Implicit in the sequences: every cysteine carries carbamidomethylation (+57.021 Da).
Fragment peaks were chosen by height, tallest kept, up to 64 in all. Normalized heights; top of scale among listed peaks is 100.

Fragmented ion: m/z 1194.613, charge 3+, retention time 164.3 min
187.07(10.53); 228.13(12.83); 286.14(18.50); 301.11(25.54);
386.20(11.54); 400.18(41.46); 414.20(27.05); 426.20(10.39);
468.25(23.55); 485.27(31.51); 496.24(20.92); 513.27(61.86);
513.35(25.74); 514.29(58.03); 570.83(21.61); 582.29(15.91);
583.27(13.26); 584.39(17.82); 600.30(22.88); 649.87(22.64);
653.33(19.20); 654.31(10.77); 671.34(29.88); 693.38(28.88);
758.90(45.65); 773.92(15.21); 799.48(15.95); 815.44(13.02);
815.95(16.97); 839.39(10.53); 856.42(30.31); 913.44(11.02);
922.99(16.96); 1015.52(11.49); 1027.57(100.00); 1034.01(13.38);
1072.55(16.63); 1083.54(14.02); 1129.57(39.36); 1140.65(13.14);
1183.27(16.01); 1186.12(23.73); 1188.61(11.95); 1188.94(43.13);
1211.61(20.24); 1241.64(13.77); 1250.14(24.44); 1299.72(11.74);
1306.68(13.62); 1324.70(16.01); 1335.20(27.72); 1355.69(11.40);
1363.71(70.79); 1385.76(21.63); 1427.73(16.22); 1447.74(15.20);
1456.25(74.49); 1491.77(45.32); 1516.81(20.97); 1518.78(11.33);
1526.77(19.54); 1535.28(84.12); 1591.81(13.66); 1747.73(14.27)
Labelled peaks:
m/z 513.35: y4+
m/z 584.39: y5+ +A
m/z 799.48: y7+ +SQ
m/z 1027.57: y9+ +PM
m/z 514.29: y9++
m/z 1140.65: y10+ +L
m/z 570.83: y10++
m/z 649.87: y12++ +GT
m/z 1385.76: y13+ +S
m/z 693.38: y13++
m/z 1516.81: y14+ +M
m/z 758.90: y14++
m/z 815.44: y15++ +I
m/z 922.99: y17++ +SQ
m/z 1015.52: y19++ +GQ
m/z 1072.55: y20++ +N
m/z 1129.57: y21++ +N
m/z 1186.12: y22++ +I
m/z 1250.14: y23++ +Q
m/z 1306.68: y24++ +L
m/z 1335.20: y25++ +G
m/z 1363.71: y26++ +G
m/z 1427.73: y27++ +Q
m/z 1456.25: y28++ +G
m/z 1491.77: y29++ +A
m/z 1535.28: y30++ +S
m/z 1591.81: y31++ +L
m/z 286.14: b3+ +VGE
m/z 400.18: b4+ +N
m/z 513.27: b5+ +L
m/z 600.30: b6+ +S
m/z 671.34: b7+ +A
m/z 856.42: b9+ +GQ
m/z 913.44: b10+ +G
m/z 1083.54: b12+ +GL
m/z 1211.61: b13+ +Q
m/z 1324.70: b14+ +I
m/z 1241.64: y23-NH3++
m/z 1447.74: y28-NH3++
m/z 1526.77: y30-NH3++
m/z 496.24: b5-NH3+
m/z 582.29: b6-H2O+
m/z 583.27: b6-NH3+
m/z 653.33: b7-H2O+
m/z 654.31: b7-NH3+
m/z 839.39: b9-NH3+
m/z 485.27: a5+
m/z 1188.61: parent-H2O+++
m/z 1188.94: parent-NH3+++
m/z 187.07: int. GE
m/z 228.13: int. NL
m/z 301.11: int. GEN
m/z 386.20: int. NLSA
m/z 414.20: int. GENL
m/z 815.95: y15++ isotope
Sequence: VGENLSAGQGGLQINNGQSQIMSGTLPMSQAPLRK
Confidence: near certain
Modified residues: none
Molecular formula: C149H253N47O51S2
Calculated mass: 3580.8090 Da
Matched intensity: 92%
Source protein: Mastermind-like protein 2 (MAML2, Q8IZL2)
Residues: 208-242
Organism: Homo sapiens
Neutral mass: 3580.817 Da
Order taken from the database: V1-E3, G17-Q18, S19-Q20, G24-T25, P27-M28, S29-Q30, P32-K35

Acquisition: Sample species: Homo sapiens. Recorded for this sample: material: cells; strain: 143B.TK- and its rho0 derivative (mixed); method: SILAC labelling, Q Exactive; silac mix: rho0 cells versus parental 143B.TK- cells. Protein digestion was performed with trypsin. Fragmentation method: HCD.